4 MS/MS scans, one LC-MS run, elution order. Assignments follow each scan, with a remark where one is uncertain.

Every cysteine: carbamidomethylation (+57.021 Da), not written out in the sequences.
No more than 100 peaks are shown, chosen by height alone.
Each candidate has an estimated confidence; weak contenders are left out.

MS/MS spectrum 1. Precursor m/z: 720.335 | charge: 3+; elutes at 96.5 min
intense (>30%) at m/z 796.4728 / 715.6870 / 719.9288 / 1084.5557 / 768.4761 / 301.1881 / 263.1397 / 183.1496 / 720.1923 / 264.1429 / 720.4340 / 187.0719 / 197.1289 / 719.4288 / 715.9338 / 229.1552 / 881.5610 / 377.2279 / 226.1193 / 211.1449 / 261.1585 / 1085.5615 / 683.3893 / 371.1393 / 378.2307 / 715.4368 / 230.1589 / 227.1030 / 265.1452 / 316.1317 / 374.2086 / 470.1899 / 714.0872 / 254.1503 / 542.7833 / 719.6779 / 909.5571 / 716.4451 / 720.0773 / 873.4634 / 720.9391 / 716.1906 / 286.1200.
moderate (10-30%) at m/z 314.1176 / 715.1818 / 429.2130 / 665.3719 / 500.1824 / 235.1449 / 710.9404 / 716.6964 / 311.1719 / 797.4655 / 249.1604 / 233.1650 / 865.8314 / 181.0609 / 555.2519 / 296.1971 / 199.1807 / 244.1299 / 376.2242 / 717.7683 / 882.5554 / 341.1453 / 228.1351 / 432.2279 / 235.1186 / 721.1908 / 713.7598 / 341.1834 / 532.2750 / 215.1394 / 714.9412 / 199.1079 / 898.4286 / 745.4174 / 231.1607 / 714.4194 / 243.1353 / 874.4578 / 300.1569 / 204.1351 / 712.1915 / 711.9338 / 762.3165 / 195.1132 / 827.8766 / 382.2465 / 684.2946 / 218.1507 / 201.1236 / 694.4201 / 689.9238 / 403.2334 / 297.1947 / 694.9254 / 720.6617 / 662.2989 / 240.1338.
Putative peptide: KDEDGNYLVDVILDEAANK + a potassium ion in place of a proton (+37.956 Da) (site open)
Estimated confidence: 40%
Peak assignments: b2-H2O 226.1193, b2-NH3 227.1030, b2 244.1299, y2 261.1585, y4 403.2334, b4-H2O 470.1899, y5 532.2750, y15-NH3++ 827.8766, y8 873.4634

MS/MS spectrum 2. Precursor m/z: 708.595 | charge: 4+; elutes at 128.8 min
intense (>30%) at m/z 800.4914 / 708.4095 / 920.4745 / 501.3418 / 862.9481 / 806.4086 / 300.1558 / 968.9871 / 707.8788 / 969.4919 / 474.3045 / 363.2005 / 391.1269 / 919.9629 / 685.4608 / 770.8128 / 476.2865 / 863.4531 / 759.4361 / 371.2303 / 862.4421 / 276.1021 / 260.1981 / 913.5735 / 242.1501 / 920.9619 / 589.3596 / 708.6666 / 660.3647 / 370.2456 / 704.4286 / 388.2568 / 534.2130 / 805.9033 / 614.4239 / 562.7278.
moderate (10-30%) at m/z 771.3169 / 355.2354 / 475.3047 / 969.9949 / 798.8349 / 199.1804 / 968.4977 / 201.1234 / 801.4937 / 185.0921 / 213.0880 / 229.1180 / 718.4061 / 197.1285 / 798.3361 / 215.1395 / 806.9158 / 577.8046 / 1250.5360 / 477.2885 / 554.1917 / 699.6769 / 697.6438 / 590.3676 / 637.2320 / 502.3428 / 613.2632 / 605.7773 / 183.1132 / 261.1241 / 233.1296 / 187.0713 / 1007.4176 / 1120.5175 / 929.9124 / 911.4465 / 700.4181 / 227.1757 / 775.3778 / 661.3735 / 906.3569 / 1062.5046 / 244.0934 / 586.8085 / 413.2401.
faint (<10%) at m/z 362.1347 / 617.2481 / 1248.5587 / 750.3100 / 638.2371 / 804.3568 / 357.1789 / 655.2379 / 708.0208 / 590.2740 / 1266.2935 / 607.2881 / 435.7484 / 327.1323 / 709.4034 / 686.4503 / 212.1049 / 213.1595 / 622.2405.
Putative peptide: M[Oxidation]QDYTLEADEGRDMMLLDALIQLK isolated at M+3
Estimated confidence: 99%
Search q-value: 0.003
Peak assignments: b2-CH4SO 212.1049, y2 260.1981, b2 276.1021, internal LDA 300.1558, b3-CH4SO 327.1323, internal LIQ 355.2354, y3-H2O 370.2456, y3-NH3 371.2303, y3 388.2568, b3 391.1269, internal LLDA 413.2401, y4 501.3418, y4 iso1 502.3428, internal RDMM 534.2130, b4 554.1917, y5 614.4239, b5-H2O 637.2320, b5-H2O iso1 638.2371, b5 655.2379, y6 685.4608, b6-H2O 750.3100, b13++ 770.8128, b13++ iso1 771.3169, y7 800.4914, y7 iso1 801.4937, y8 913.5735

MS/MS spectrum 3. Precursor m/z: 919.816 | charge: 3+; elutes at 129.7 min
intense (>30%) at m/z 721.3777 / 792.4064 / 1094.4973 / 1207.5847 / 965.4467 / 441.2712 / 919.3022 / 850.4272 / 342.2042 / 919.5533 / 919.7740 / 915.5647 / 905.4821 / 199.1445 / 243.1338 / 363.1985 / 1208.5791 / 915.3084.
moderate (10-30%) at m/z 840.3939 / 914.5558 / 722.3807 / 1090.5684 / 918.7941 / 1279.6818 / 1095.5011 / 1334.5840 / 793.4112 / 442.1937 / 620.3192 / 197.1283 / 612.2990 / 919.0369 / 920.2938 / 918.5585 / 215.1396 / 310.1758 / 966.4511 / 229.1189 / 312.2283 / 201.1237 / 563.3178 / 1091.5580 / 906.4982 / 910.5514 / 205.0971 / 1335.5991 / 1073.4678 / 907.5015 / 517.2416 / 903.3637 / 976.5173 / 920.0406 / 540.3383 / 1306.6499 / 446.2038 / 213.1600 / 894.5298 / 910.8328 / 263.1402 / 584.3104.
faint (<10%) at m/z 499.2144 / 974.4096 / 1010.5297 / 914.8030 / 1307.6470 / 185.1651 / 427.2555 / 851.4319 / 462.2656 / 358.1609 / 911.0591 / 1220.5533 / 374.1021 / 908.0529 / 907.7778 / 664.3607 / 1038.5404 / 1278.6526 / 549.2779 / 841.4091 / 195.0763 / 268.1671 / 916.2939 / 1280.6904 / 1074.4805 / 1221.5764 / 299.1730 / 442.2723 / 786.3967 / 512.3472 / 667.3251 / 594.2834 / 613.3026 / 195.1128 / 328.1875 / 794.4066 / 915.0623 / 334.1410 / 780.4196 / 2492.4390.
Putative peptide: VVLEVPASADGILDAVLEDEGTTVTSR isolated at M+1
Estimated confidence: 99%
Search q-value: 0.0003
Peak assignments: b2 199.1445, internal VPA 268.1671, b3 312.2283, internal VLE 342.2042, internal LED 358.1609, y3 363.1985, b4 441.2712, internal PASAD 442.1937, b4 iso1 442.2723, y4 462.2656, internal PASADG 499.2144, a5 512.3472, b5 540.3383, y5 563.3178, y6 664.3607, y7 721.3777, y7 iso1 722.3807, y8 850.4272, y8 iso1 851.4319, y9 965.4467, y9 iso1 966.4511, b11 1038.5404, y10 1094.4973, y10 iso1 1095.5011, y11 1207.5847, y11 iso1 1208.5791, y12 1306.6499, y12 iso1 1307.6470

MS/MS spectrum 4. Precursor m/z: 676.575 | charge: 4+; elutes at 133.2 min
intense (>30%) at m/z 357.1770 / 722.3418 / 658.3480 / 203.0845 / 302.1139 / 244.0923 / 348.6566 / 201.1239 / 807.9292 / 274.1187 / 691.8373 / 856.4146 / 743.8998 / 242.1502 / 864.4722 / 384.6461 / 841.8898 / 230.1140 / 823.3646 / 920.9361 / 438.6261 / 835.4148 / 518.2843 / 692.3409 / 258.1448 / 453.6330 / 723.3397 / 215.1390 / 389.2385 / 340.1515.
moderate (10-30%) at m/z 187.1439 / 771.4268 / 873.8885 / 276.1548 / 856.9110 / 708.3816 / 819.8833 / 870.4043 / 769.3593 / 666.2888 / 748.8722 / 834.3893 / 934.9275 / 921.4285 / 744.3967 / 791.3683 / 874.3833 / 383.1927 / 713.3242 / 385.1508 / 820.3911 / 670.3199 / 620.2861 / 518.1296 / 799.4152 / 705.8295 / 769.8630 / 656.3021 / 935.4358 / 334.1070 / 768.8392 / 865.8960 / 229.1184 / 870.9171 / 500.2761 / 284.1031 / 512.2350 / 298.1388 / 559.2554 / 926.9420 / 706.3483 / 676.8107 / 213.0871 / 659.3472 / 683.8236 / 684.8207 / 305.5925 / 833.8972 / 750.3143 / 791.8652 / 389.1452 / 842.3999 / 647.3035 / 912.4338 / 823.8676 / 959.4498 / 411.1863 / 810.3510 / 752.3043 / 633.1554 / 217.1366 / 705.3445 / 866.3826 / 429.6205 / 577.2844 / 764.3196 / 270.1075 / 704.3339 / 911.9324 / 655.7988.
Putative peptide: AMLQDIATLTGGTVISEEIGM[Oxidation]ELEK with a calcium ion in place of two protons (+37.947 Da); the site is not settled
Estimated confidence: 90%
Peak assignments: b2 203.0845, y2-H2O 258.1448, y2 276.1548, y3 389.2385, y4-H2O 500.2761, y4 518.2843, b5 559.2554, y5-H2O 647.3035, y11++ 666.2888, y6-H2O 704.3339, y6 722.3418, y6 iso1 723.3397, y7-CH4SO 771.4268, y15-CH4SO++ 791.3683, y15-CH4SO++ iso1 791.8652, y15++ 823.3646, y15++ iso1 823.8676, y7 835.4148, y16-CH4SO++ 841.8898, y16++ 873.8885, y16++ iso1 874.3833

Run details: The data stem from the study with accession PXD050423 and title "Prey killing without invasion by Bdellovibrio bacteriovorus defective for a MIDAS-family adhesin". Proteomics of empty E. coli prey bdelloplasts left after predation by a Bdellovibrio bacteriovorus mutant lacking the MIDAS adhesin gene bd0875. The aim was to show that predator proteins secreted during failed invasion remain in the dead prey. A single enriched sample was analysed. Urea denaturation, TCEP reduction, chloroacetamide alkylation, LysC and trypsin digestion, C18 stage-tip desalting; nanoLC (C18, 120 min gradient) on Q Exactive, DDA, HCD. Recorded for this sample: organism: Escherichia coli prey with Bdellovibrio bacteriovorus predator; strain: B. bacteriovorus HD100 Δbd0875 on E. coli S17-1; material: empty bdelloplasts enriched by Percoll gradient; genotype: predator deletion of bd0875 (MIDAS adhesin). Digested with trypsin. Tandem mass spectra were obtained on Q Exactive by means of HCD fragmentation.